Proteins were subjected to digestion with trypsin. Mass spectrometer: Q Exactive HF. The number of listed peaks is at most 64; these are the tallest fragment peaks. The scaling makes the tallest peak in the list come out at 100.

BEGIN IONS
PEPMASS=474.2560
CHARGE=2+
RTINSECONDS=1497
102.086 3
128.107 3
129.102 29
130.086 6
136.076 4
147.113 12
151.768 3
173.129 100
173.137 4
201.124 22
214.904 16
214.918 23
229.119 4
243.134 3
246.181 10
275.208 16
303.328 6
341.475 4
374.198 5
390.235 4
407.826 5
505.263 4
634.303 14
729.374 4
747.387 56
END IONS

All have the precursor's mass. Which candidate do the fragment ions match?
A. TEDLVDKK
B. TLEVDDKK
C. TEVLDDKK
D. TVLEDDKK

Best fit: D
Matching the b and y ions to the spectrum gives 3 for A, 4 for B, 4 for C and 8 for D.

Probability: 99%
Fragment ions: 129.102 -> y1-H2O, 130.086 -> y1-NH3, 147.113 -> y1, 173.129 -> a2, 201.124 -> b2, 243.134 -> int(LE), 275.208 -> y2, 374.198 -> y6(2+), 390.235 -> y3, 505.263 -> y4, 634.303 -> y5, 729.374 -> y6-H2O, 747.387 -> y6